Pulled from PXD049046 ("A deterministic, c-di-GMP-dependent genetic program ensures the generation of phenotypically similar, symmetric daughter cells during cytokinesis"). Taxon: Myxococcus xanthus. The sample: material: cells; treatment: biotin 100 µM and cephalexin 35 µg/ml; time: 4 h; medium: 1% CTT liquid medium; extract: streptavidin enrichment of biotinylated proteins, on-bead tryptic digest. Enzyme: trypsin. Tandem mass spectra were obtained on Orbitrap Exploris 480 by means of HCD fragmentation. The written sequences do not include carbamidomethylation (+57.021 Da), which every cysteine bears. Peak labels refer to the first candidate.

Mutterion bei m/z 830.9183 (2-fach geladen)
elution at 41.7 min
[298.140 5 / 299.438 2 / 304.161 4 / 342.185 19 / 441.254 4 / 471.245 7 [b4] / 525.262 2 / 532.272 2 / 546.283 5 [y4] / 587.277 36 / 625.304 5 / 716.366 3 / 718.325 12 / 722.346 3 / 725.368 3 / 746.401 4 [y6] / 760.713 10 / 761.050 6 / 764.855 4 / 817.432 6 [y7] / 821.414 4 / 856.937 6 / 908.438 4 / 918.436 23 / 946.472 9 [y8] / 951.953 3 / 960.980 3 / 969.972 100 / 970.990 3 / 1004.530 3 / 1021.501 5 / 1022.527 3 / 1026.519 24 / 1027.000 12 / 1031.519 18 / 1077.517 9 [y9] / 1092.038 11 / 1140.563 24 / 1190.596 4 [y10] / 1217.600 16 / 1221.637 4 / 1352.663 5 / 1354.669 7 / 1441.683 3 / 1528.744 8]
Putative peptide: DLLELMEATVHAYR (90%)
Formula: C73H117N19O23S
Calculated monoisotopic mass: 1659.8290 Da
Error: -4.2 ppm
Bonds covered: 6 of 13
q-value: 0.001
Protein match: AMP-dependent synthetase (BHS09_07550, A0AAE6KR34)
Protein positions: 562-575
Species: Myxococcus xanthus
Precursor neutral mass: 1659.822 Da
Probably co-isolated: VLPMLPEALSSHWLSLMPGEER (3+), giving 304.161 is y2; 441.254 is b4; 587.277 is y5; 918.436 is y8; 1031.519 is y9; 1217.600 is y10; 1441.683 is y12